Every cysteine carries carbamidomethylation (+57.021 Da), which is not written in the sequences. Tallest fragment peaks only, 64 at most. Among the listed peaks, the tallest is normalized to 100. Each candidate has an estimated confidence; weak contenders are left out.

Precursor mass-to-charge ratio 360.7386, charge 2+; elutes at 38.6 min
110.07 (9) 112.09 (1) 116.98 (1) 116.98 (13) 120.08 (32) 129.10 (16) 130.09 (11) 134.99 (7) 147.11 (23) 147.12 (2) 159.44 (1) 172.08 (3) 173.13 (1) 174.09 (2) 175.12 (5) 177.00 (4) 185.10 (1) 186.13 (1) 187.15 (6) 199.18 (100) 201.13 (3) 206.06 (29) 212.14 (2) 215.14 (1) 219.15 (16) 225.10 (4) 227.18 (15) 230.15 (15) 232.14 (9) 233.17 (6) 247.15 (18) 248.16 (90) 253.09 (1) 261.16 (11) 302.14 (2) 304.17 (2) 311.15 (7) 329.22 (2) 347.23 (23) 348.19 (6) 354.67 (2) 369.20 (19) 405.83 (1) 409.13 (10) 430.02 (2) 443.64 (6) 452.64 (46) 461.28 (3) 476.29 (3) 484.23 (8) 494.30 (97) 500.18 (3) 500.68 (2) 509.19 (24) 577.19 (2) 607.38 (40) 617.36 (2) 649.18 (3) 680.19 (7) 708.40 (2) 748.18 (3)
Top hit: IIFVTK
Match probability: 0.45
Alternatives: LLFVTK 0.45
Precursor neutral mass: 719.463 Da
Marked peaks (best match):
m/z 120.08: imm F
m/z 129.10: y1-18
m/z 130.09: y1-17
m/z 147.11: y1
m/z 173.13: int. VT-28
m/z 199.18: a2
m/z 201.13: int. VT
m/z 219.15: int. FV-28
m/z 227.18: b2
m/z 230.15: y2-18
m/z 233.17: int. IF-28
m/z 247.15: int. FV
m/z 248.16: y2
m/z 261.16: int. IF
m/z 329.22: y3-18
m/z 347.23: y3
m/z 348.19: int. FVT
m/z 461.28: int. IFVT
m/z 476.29: y4-18
m/z 494.30: y4
m/z 607.38: y5

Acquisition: The sample material stems from Homo sapiens. The protein sample was treated with trypsin for digestion. Fragmentation method: HCD.